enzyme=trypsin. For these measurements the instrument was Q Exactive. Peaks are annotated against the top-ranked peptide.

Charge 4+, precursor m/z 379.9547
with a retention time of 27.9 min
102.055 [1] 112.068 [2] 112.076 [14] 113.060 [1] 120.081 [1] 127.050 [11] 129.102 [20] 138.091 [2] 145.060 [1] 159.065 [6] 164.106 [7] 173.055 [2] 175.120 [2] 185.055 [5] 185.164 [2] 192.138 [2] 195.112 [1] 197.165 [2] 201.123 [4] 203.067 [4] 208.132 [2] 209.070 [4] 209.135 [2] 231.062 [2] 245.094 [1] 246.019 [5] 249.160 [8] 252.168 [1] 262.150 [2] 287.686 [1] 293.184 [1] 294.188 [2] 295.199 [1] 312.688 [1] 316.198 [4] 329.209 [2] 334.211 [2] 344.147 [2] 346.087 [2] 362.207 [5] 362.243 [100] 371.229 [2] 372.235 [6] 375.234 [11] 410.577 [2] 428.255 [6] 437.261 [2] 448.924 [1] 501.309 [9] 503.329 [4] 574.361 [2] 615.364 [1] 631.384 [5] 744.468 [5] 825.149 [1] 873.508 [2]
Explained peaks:
102.055  E immonium
145.060  a2
173.055  b2
175.120  y1
252.168  y4++
262.150  y2
287.686  y5++
316.198  y6++
344.147  int DDL
346.087  int DDD
371.229  int LKE
372.235  y10+++
375.234  y3
410.577  y11+++
428.255  y8-H2O++
437.261  y8++
448.924  y12+++
501.309  y9++
503.329  y4
574.361  y5
615.364  y11++
631.384  y6
744.468  y7
873.508  y8
Shortlist:
  GDDDLKELGAKLSR (prob. 0.99)
Mods: none | Formula: C63H109N19O24 | Monoisotopic mass: 1515.7893 Da | Precursor mass error: +0.3 ppm | Cleavages seen: 12 of 13 | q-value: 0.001 | Measured neutral mass: 1515.790 Da | Order taken from the database: G1-D2